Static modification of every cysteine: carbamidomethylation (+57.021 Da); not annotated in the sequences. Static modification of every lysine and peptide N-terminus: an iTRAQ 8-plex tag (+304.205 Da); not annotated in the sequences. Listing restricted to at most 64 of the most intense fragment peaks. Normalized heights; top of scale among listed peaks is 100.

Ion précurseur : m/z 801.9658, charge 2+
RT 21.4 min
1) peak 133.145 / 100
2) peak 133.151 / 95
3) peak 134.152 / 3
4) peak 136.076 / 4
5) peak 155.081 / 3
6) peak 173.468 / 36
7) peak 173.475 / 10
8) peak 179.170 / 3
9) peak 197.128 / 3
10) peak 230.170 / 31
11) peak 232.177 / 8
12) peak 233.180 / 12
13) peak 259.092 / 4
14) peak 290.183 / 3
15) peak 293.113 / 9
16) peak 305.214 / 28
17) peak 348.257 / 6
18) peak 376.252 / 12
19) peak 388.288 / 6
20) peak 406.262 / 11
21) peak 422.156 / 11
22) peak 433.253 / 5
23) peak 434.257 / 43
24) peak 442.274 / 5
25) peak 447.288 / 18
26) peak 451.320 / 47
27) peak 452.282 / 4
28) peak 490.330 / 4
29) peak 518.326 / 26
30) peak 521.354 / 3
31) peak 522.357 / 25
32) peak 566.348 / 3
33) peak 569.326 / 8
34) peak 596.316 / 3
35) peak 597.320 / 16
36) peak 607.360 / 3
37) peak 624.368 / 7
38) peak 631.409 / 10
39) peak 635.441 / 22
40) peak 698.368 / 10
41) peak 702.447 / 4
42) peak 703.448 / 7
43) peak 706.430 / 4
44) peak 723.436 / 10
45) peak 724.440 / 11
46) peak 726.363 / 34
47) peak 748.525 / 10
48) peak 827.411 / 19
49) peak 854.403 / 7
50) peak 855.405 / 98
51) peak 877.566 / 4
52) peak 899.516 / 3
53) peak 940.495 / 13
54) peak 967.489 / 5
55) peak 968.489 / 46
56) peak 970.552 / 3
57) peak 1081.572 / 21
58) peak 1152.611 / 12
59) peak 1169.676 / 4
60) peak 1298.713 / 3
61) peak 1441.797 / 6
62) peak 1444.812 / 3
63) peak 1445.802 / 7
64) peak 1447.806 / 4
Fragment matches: 451.320 (y1 +K), 522.357 (y2 +A), 635.441 (y3 +L), 748.525 (y4 +I), 877.566 (y5 +E), 1169.676 (y7 +YE), 434.257 (b1 +E), 597.320 (b2 +Y), 726.363 (b3 +E), 855.405 (b4 +E), 968.489 (b5 +I), 1081.572 (b6 +L), 1152.611 (b7 +A), 406.262 (a1), 569.326 (a2), 698.368 (a3), 827.411 (a4), 940.495 (a5), 259.092 (int. EE), 293.113 (int. YE), 422.156 (int. YEE), 136.076 (imm(Y)), 305.214 (tag ion)
First choice: EYEEILAK
Estimated confidence: secure, 99%
Formula: C59[13C]14H119N15[15N]2O22 | Monoisotopic mass: 1601.9126 Da | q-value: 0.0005 | From protein: Glycine--tRNA ligase 1, mitochondrial (GRS1, P38088) | Position in protein: 190-197 | Taxon: Saccharomyces cerevisiae | Neutral mass: 1601.917 Da

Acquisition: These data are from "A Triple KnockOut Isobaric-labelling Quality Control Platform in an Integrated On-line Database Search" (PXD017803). Sample source (organism): Saccharomyces cerevisiae. Yeast digests labelled with TMTpro following the SL-TMT protocol; analysed on Orbitrap Fusion/Fusion Lumos by real-time search SPS-MS3 or high-resolution MS2. Protein digestion was performed with trypsin. The experiment used HCD for fragmentation.